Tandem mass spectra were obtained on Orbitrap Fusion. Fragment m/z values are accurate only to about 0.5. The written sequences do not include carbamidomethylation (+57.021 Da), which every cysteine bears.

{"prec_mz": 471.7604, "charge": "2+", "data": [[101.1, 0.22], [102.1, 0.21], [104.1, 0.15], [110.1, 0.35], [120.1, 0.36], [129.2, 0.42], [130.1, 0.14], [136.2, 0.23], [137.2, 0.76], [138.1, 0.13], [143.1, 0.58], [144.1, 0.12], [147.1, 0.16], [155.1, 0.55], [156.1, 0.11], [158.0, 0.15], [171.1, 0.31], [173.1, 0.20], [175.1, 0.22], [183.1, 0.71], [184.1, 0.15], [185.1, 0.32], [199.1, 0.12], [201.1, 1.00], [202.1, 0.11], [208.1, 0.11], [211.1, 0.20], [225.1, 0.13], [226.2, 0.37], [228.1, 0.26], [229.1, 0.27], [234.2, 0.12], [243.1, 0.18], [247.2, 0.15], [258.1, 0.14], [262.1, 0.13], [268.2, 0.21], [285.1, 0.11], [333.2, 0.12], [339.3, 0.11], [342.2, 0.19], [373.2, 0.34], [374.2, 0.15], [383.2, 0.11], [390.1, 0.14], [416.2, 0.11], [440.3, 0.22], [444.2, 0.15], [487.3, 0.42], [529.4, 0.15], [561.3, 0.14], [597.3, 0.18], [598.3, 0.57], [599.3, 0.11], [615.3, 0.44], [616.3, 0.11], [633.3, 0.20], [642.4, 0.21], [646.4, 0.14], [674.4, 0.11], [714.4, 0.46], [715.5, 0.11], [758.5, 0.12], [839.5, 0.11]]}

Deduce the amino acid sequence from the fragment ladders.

The precursor at m/z 471.7604, charge 2+, has a neutral mass of 941.506 Da.

y ions read from the C-terminal end; the starting point is water plus a proton (19.018):
y(n) 155.1: +136.1 = a stretch that the mass alone does not identify
y(n) 226.2: +71.1 = A
y(n) 373.2: +147.0 = F
y(n) 487.3: +114.1 = N
y(n) 615.3: +128.0 = K/Q
y(n) 714.4: +99.1 = V
Taking the last y ion from MH+ leaves 228.1 = a gap, perhaps D + L/I, or E + V, or M + P, or N + N

Putting the steps together: <gap 228.1>V(K/Q)NFA<gap 136.1>. This is not a full sequence.

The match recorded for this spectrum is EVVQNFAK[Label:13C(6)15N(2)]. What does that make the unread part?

EV accounts for the 228.1 gap (calc. 228.111).
K[Label:13C(6)15N(2)] accounts for the 136.1 gap (calc. 136.109).
Calculated mass 941.506 Da; observed 941.506 Da.

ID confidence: 99%
Peak identities:
m/z 155.1: y1
m/z 226.2: y2
m/z 373.2: y3
m/z 487.3: y4
m/z 615.3: y5
m/z 714.4: y6
m/z 229.1: b2
m/z 137.2: y1-H2O
m/z 211.1: b2-H2O
m/z 201.1: a2
m/z 120.1: F immonium
m/z 616.3: y5 iso1
m/z 715.5: y6 iso1